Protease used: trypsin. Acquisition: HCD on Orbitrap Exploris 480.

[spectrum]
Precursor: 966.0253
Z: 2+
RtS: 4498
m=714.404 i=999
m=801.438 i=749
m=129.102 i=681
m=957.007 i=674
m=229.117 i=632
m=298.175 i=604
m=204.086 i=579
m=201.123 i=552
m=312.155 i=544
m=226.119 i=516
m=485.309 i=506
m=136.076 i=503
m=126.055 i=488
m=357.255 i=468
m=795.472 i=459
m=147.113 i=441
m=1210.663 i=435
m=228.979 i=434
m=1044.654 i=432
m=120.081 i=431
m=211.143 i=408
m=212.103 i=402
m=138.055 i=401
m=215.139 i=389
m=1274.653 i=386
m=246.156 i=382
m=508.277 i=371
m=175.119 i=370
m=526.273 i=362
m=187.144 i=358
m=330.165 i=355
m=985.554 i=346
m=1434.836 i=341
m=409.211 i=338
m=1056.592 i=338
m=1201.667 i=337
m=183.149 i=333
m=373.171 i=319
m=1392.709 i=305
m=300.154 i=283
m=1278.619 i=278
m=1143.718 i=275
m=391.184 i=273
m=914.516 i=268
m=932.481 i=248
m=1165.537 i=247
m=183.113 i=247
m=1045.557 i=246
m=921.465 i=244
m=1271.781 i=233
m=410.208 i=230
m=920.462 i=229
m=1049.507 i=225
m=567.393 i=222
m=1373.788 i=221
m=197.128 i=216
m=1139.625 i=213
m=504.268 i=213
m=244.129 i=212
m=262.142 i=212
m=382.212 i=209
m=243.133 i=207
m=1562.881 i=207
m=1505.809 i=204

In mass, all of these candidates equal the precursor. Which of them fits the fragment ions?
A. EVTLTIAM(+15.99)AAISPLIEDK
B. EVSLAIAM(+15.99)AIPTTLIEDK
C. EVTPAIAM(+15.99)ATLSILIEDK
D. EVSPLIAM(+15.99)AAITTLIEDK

A, i.e. EVTLTIAM(+15.99)AAISPLIEDK. The b and y ion matches total 12 for A, 5 for B, 7 for C and 5 for D.

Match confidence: 99%
Annotated peaks: {"714.404": "y6+", "801.438": "y7+", "129.102": "y1-H2O+", "957.007": "precursor-H2O++", "229.117": "b2+", "298.175": "int(ISP)", "201.123": "a2+", "312.155": "b3-H2O+", "147.113": "y1+", "1210.663": "y12-CH4SO+", "1274.653": "y12+", "330.165": "b3+", "985.554": "y9+", "1056.592": "y10+", "373.171": "y3-H2O+", "391.184": "y3+", "914.516": "y8+", "1139.625": "y11-CH4SO+", "504.268": "y4+", "244.129": "y2-H2O+", "262.142": "y2+"}